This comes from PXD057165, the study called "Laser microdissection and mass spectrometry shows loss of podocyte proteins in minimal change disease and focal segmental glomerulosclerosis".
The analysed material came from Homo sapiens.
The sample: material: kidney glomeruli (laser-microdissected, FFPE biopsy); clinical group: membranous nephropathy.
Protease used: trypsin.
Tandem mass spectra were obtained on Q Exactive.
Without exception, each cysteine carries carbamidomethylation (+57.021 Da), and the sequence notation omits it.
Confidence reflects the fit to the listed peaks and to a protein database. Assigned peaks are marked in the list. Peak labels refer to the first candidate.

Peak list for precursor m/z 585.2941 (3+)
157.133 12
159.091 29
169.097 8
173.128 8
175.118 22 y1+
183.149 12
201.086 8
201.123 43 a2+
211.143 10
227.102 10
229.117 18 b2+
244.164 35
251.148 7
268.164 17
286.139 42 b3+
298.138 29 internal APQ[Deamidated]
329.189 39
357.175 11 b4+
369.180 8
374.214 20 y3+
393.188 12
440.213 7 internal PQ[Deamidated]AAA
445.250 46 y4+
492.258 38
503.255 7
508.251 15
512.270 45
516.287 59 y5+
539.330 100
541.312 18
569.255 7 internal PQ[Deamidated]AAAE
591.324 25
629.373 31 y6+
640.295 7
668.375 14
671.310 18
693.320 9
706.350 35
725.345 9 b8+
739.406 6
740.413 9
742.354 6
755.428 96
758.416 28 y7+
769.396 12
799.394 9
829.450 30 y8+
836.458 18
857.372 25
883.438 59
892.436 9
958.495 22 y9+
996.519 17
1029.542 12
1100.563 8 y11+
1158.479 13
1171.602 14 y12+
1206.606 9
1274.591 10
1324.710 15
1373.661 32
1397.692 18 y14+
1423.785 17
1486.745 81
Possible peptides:
* DLGAPQ[Deamidated]AAAEAELAAAQR: highly likely, 95%
Precursor error: -2.1 ppm | Intensity explained: 32% | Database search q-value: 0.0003 | Order not shown by the fragments: D1-L2, P5-Q6, A16-Q17